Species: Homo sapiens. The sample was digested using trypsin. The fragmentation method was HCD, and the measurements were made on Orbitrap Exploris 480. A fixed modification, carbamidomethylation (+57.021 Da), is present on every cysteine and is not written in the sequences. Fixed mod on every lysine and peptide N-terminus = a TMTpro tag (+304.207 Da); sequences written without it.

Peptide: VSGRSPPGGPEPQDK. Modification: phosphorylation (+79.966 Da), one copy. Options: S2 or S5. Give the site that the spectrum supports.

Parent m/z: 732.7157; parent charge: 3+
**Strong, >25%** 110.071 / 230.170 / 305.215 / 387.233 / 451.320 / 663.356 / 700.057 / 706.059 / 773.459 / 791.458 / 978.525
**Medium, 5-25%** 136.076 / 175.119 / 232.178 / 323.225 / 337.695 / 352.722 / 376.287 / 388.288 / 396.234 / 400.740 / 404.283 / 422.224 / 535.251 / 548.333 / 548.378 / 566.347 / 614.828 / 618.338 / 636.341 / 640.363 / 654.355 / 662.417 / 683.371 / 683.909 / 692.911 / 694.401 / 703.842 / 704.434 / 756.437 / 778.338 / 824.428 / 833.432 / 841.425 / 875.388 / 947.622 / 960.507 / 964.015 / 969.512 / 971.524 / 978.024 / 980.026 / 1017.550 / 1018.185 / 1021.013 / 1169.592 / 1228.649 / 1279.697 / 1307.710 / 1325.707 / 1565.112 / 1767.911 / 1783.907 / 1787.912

It is on S5, making the peptide VSGRS[Phospho]PPGGPEPQDK. Evidence: b4++ at 352.722 and b4 at 704.434. Fits S5. Does not fit S2.

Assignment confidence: 0.99
Labelled peaks: whole tag at 305.215, b4++ at 352.722, a1 at 376.287, b5-H3PO4++ at 387.233, y4++ at 396.234, b1 at 404.283, y1 at 451.320, internal PPGGPE at 535.251, b3 at 548.333, y2 at 566.347, y9++ at 614.828, b11-H3PO4++ at 654.355, y10++ at 663.356, y3 at 694.401, parent-H3PO4+++ at 700.057, b4 at 704.434, b5-H3PO4 at 773.459, y4 at 791.458, b14-H3PO4++ at 824.428, y6 at 1017.550, y9 at 1228.649, b11-H3PO4 at 1307.710, y10 at 1325.707